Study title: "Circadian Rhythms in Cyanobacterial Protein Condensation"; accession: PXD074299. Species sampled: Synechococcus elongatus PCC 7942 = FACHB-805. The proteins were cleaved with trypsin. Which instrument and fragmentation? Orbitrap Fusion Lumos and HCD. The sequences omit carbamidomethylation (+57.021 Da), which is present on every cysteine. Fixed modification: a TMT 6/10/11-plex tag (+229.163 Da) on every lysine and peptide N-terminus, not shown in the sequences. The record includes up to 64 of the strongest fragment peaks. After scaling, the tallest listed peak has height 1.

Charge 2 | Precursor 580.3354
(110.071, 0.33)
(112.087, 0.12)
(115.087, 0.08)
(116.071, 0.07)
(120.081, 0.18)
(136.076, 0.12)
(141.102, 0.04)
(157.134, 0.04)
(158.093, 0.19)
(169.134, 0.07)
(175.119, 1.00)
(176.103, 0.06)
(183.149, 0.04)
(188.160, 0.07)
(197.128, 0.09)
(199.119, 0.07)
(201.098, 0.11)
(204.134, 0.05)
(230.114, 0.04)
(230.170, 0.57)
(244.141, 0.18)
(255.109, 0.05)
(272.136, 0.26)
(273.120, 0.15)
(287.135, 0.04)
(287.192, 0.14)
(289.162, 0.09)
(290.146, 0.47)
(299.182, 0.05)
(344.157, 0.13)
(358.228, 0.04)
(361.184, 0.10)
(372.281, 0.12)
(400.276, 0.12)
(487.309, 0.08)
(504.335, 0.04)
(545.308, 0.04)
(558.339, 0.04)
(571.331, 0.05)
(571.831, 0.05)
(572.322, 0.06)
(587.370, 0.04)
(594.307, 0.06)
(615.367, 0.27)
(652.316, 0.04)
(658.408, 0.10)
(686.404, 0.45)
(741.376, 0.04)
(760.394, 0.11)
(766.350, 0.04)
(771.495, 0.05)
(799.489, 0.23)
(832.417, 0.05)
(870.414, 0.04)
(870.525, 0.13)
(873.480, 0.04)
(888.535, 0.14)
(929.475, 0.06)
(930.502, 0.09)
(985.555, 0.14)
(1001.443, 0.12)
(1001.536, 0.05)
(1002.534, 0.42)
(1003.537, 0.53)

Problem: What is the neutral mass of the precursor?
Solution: A neutral mass of 1158.656 Da follows from (m/z − 1.00728) × 2.

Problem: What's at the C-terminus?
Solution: Arginine, symbol R.

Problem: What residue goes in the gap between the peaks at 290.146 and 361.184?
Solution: The spacing of 71.038 matches alanine (A), whose residue mass is 71.037.

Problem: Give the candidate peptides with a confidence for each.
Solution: GISQAIAN[+0.9840]R
Match confidence: secure, 99%

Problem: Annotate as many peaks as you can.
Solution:
175.119,y1
290.146,y2
361.184,y3
545.308,y5
760.394,y7
873.480,y8
287.192,b1
400.276,b2
487.309,b3
615.367,b4
686.404,b5
799.489,b6
870.525,b7
985.555,b8
158.093,y1-NH3
272.136,y2-H2O
273.120,y2-NH3
344.157,y3-NH3
372.281,a2
587.370,a4
658.408,a5
771.495,a6
571.331,precursor-H2O²⁺
287.135,int. SQA
112.087,R-NH3 immonium
230.170,whole tag
571.831,precursor-H2O²⁺ M+1

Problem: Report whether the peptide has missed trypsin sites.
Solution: None.